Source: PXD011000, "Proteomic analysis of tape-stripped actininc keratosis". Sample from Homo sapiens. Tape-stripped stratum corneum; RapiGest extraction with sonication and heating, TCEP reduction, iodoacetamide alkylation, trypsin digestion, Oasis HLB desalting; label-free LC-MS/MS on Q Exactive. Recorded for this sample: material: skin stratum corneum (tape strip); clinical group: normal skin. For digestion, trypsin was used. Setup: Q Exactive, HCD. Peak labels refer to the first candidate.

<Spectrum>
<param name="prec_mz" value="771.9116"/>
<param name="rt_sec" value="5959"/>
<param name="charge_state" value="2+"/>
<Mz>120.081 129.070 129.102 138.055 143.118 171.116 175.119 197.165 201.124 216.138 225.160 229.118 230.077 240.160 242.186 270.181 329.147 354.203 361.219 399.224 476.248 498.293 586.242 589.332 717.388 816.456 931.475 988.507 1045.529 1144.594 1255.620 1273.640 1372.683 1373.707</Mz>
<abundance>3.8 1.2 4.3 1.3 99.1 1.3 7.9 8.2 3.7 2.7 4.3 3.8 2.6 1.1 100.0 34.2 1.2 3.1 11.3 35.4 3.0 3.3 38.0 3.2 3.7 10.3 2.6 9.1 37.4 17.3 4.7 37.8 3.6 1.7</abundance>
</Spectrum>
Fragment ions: y1 = 175.119 | y3 = 361.219 | y4 = 476.248 | y5 = 589.332 | y6 = 717.388 | y7 = 816.456 | y9 = 988.507 | y10 = 1045.529 | y11 = 1144.594 | y12 = 1273.640 | b2 = 270.181 | b3 = 399.224 | b4 = 498.293 | y12-H2O = 1255.620 | a1 = 143.118 | a2 = 242.186 | internal VE-CO = 201.124 | internal VE = 229.118 | internal GGD = 230.077 | internal VGGD = 329.147
Shortlist:
- [Carbamidomethyl]-LVEVGGDVQLDSVR (confidence 65%)